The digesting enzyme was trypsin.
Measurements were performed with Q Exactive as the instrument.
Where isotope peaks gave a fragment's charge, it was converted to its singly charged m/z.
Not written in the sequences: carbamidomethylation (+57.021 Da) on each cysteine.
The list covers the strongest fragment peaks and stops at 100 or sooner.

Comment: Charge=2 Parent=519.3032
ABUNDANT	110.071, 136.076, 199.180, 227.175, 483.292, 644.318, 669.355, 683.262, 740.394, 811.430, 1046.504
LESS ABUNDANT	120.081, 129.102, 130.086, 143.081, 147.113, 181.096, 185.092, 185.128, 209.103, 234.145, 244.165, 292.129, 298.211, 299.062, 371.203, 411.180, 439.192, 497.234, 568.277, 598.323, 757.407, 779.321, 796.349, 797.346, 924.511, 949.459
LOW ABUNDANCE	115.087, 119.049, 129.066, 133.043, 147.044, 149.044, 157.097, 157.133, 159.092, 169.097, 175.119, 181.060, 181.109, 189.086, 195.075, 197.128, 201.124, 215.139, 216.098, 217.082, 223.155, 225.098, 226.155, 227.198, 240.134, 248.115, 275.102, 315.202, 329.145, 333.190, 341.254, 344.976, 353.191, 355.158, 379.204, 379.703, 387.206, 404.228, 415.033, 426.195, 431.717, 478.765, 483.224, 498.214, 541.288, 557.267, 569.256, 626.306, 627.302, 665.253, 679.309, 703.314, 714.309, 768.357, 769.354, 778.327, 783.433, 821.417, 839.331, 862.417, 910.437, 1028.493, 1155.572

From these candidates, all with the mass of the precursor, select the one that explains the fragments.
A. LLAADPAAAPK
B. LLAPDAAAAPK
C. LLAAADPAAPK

LLAAADPAAPK, candidate C. Totals of matched b and y ions: 9 for A, 8 for B and 11 for C.

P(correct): 0.99
Peak identities:
mz,ion
115.09,internal AA-CO
129.10,y1-H2O
130.09,y1-NH3
143.08,internal AA
147.11,y1
157.13,internal LA-CO
169.10,internal PA
185.13,internal LA
199.18,a2
226.16,y2-H2O
227.18,b2
240.13,internal PAA
244.17,y2
298.21,b3
315.20,y3
329.15,internal AAAD
355.16,internal AADP
483.29,y5
598.32,y6
669.36,y7
740.39,y8
811.43,y9
924.51,y10